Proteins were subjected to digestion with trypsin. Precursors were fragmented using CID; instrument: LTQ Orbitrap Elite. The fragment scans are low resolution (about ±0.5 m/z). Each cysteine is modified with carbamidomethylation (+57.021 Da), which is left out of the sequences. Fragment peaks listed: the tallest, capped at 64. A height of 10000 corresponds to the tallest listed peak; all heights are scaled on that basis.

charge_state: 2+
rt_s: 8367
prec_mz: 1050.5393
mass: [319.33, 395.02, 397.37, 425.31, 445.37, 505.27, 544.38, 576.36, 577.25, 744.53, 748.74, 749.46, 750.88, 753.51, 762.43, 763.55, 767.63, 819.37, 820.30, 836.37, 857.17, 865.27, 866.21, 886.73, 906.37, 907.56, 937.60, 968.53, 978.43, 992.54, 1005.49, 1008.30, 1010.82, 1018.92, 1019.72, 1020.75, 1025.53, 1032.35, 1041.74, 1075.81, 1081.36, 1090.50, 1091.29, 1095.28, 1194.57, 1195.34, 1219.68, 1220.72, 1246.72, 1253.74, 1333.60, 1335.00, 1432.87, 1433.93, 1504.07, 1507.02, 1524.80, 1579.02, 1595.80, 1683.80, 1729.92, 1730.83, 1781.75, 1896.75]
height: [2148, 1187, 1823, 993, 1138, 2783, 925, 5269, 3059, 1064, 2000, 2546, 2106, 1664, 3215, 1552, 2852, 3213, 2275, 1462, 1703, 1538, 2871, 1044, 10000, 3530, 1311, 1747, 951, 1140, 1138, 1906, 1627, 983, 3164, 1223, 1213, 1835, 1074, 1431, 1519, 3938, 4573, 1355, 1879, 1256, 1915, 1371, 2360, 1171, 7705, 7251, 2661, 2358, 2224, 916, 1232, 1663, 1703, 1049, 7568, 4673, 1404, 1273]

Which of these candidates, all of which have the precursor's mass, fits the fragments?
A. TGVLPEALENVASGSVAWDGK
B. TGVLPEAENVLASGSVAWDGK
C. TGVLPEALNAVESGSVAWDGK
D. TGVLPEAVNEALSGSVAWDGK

D fits best. The number of matched b and y ions is 15 for A, 17 for B, 15 for C and 22 for D.

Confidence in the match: firm
Marked peaks: {"319.33": "y3", "505.27": "y4", "576.36": "y5", "762.43": "y7", "819.37": "y8", "906.37": "y9", "1019.72": "y10", "1090.50": "y11", "1219.68": "y12", "1333.60": "y13", "1432.87": "y14", "1729.92": "y17", "767.63": "b8", "1010.82": "b10", "1194.57": "b12", "1524.80": "b16", "1595.80": "b17", "1781.75": "b18", "744.53": "y7-H2O", "749.46": "b8-H2O", "992.54": "b10-H2O", "1253.74": "a13", "1041.74": "p-H2O^2", "763.55": "y7+i", "907.56": "y9+i", "1020.75": "y10+i", "1220.72": "y12+i", "1433.93": "y14+i", "1730.83": "y17+i"}